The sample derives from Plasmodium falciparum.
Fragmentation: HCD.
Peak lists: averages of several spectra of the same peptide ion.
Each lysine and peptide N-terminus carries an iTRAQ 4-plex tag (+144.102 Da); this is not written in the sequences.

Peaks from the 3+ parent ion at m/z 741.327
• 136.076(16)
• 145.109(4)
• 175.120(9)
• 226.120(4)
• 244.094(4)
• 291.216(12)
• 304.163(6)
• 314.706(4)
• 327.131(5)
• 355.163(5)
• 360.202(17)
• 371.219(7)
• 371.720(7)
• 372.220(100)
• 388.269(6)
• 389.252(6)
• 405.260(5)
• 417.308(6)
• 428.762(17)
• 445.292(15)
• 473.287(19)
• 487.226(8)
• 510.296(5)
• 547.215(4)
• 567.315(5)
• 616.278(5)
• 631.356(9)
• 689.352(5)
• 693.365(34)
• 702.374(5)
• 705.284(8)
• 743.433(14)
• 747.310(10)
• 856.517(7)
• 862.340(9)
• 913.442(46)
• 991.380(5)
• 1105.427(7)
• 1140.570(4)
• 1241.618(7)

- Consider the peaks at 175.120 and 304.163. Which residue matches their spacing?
  The difference is 129.043, which corresponds to glutamate (E), residue mass 129.043.

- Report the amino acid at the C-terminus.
  R (arginine).

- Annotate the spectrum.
  136.08  immonium Y
145.11  cleaved tag
175.12  y1
244.09  internal NE
304.16  y2
314.71  b3++
327.13  internal PND
372.22  b4++
417.31  b1
428.76  b5++
487.23  y4-H3PO4
510.30  b6++
567.32  b7++
689.35  b9++
743.43  b4
747.31  y6-H3PO4
856.52  b5
862.34  y7-H3PO4
991.38  y8-H3PO4
1105.43  y9-H3PO4

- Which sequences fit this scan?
  KPNDIYNEDMENS[Phospho]ER
Est. probability: 99%